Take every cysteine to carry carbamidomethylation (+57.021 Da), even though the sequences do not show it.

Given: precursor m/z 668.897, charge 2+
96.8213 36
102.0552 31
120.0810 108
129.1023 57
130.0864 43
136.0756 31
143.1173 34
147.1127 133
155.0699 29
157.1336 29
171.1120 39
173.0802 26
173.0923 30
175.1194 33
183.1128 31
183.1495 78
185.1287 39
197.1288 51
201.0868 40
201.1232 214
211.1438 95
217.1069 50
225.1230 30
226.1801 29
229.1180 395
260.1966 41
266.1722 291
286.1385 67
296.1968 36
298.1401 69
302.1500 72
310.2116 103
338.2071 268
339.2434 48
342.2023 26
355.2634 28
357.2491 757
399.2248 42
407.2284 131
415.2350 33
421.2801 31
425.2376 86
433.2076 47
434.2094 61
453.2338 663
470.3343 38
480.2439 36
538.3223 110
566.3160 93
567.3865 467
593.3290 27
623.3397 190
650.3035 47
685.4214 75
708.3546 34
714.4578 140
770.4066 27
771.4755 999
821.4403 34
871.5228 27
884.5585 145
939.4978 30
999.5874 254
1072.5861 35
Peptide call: [-17.0265]-QLIDIGFPLPLK (0.99)
Calculated monoisotopic mass: 1335.7802 Da
Matched intensity: 81%
Cleavages seen: 10 of 11
Precursor neutral mass: 1335.779 Da
Order not shown by the fragments: Q1-L2
Ions assigned:
y7	771.4755
y3	357.2491
b4	453.2338
y5	567.3865
int(ID)	229.1180
b3	338.2071
y9	999.5874
int(ID-CO)	201.1232
b6	623.3397
y8	884.5585
y6	714.4578
y1	147.1127
a5	538.3223
F immonium	120.0810
a3	310.2116
int(PL)	211.1438
b5	566.3160
a4	425.2376
int(PL-CO)	183.1495
int(GFP)	302.1500
int(DIG)	286.1385
y1-H2O	129.1023
a2	197.1288
int(DIGF)	433.2076
y1-NH3	130.0864
int(IDIG)	399.2248
y2	260.1966
int(IG)	171.1120
y4	470.3343
int(IG-CO)	143.1173
int(IGFP)	415.2350
int(PLPL)	421.2801
b2	225.1230
b7	770.4066
int(LID)	342.2023

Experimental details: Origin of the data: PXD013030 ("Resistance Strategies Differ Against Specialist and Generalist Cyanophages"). The sample: organism: Synechococcus; treatment: cyanophage infection. The peptides come from proteins digested with trypsin. The instrument was Q Exactive, and the fragmentation method was HCD.